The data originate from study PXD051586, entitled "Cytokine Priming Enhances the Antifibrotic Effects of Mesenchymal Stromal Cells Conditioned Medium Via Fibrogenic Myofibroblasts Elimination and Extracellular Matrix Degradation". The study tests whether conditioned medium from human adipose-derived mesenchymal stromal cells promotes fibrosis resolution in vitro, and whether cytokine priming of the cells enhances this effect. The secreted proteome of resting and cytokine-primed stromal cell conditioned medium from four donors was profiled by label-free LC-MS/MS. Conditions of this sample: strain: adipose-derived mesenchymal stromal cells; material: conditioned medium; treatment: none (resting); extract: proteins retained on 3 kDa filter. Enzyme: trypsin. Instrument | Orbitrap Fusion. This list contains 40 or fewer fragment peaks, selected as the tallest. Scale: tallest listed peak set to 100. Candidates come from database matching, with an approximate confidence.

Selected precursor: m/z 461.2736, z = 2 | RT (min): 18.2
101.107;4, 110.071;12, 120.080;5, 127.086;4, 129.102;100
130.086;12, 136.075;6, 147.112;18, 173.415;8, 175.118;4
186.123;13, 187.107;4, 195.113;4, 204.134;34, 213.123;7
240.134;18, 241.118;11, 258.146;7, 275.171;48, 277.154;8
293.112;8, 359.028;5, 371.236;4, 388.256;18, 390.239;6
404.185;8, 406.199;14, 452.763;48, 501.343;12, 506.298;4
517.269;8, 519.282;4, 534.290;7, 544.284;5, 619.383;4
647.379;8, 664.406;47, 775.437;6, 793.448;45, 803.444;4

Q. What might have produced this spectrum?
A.
  KEYLIAGK | 0.99

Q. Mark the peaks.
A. 147.112: y1 | 204.134: y2 | 275.171: y3 | 388.256: y4 | 501.343: y5 | 664.406: y6 | 793.448: y7 | 258.146: b2 | 534.290: b4 | 647.379: b5 | 775.437: b7 | 129.102: y1-H2O | 130.086: y1-NH3 | 186.123: y2-H2O | 187.107: y2-NH3 | 240.134: b2-H2O | 241.118: b2-NH3 | 404.185: b3-NH3 | 517.269: b4-NH3 | 101.107: a1 | 506.298: a4 | 619.383: a5 | 452.763: parent-NH3++ | 277.154: int YL | 293.112: int EY | 390.239: int YLI | 406.199: int EYL | 519.282: int EYLI | 136.075: immonium Y